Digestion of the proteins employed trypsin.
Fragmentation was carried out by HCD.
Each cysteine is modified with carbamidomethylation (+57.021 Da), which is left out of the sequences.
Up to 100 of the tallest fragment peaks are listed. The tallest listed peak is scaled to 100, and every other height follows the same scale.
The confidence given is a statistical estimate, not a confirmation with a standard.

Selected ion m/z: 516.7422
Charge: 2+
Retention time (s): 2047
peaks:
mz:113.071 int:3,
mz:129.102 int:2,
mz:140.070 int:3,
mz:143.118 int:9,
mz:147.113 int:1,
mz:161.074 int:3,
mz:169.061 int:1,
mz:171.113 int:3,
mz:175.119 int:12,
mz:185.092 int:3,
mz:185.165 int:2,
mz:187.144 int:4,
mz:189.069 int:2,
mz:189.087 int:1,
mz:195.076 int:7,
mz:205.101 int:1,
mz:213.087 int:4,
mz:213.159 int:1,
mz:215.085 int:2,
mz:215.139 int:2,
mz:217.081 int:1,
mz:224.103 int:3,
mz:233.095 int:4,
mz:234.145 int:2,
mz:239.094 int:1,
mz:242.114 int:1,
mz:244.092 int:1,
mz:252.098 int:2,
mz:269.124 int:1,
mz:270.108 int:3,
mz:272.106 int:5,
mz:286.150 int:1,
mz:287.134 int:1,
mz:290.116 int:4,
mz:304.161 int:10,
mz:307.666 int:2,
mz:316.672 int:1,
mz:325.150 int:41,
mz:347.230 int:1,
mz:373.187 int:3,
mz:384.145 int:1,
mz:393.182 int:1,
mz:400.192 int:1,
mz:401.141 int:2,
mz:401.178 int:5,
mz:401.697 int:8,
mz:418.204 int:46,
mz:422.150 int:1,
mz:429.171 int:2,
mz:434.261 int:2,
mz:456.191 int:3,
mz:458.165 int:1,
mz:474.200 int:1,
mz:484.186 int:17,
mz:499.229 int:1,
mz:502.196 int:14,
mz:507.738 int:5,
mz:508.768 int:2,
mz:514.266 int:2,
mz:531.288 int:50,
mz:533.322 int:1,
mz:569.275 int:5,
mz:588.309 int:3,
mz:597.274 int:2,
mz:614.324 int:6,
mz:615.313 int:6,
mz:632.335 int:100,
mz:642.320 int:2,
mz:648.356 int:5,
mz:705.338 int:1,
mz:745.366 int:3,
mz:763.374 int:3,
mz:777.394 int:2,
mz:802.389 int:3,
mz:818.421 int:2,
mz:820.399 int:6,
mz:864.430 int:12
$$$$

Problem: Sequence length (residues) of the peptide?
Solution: Number of residues: 9.

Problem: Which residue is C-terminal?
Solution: R (arginine).

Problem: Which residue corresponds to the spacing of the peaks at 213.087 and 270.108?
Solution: A difference of 57.021 is observed; it matches glycine (G), residue mass 57.021.

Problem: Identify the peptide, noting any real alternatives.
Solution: (-17.03)-QTGMTLNER
Match confidence: 0.99

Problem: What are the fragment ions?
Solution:
| m/z | ion |
|---|---|
| 161.07 | int(GM-28) |
| 175.12 | y1 |
| 185.09 | a2 |
| 187.14 | int(TL-28) |
| 189.07 | int(GM) |
| 195.08 | b2-18 |
| 205.10 | int(MT-28) |
| 213.09 | b2 |
| 215.09 | int(MT-18) |
| 215.14 | int(TL) |
| 233.10 | int(MT) |
| 242.11 | a3 |
| 244.09 | int(NE) |
| 252.10 | b3-18 |
| 270.11 | b3 |
| 272.11 | int(TGM-18) |
| 286.15 | y2-18 |
| 287.13 | y2-17 |
| 290.12 | int(TGM) |
| 304.16 | y2 |
| 307.67 | y5-18^2 |
| 316.67 | y5^2 |
| 373.19 | y6-18^2 |
| 400.19 | y3-18 |
| 401.18 | y3-17 |
| 401.70 | y7-18^2 |
| 418.20 | y3 |
| 474.20 | a5 |
| 484.19 | b5-18 |
| 502.20 | b5 |
| 507.74 | p-18^2 |
| 514.27 | y4-17 |
| 531.29 | y4 |
| 597.27 | b6-18 |
| 614.32 | y5-18 |
| 615.31 | y5-17 |
| 632.34 | y5 |
| 745.37 | y6-18 |
| 763.37 | y6 |
| 802.39 | y7-18 |
| 820.40 | y7 |

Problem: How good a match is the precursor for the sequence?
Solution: Since the calculated m/z is 516.7426, the error works out to -0.7 ppm.

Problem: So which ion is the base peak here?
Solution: Ion: y5. m/z: 632.335. Corresponds to the last 5 residues (TLNER), charge 1+.